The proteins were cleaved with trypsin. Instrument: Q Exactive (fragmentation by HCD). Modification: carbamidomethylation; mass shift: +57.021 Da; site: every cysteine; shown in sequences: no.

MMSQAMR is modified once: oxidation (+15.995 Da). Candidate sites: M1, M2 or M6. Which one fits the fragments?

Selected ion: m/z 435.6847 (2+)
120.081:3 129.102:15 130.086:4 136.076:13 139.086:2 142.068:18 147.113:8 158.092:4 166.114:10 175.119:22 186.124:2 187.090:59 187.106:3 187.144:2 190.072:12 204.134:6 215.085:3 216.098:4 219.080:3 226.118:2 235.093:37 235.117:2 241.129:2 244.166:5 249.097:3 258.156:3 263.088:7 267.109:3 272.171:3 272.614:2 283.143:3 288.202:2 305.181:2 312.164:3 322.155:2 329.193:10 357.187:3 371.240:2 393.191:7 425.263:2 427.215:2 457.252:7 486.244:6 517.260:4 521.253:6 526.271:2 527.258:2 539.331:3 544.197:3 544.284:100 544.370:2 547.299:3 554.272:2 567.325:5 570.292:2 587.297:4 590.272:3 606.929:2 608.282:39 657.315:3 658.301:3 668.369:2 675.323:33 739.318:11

Site = M6; peptide = MMSQAM[Oxidation]R. Evidence: b2 at 263.088, y3 at 393.191 and y5 at 608.282. Fits M6. Does not fit M2. b2 at 263.088, y5 at 608.282 and y6 at 739.318 can be explained by M6 but not by M1.

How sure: 99%
Annotated peaks: 175.119 [y1], 322.155 [y2], 393.191 [y3], 521.253 [y4], 608.282 [y5], 739.318 [y6], 263.088 [b2], 158.092 [y1-NH3], 258.156 [y2-CH4SO], 329.193 [y3-CH4SO], 457.252 [y4-CH4SO], 544.284 [y5-CH4SO], 590.272 [y5-H2O], 675.323 [y6-CH4SO], 235.093 [a2]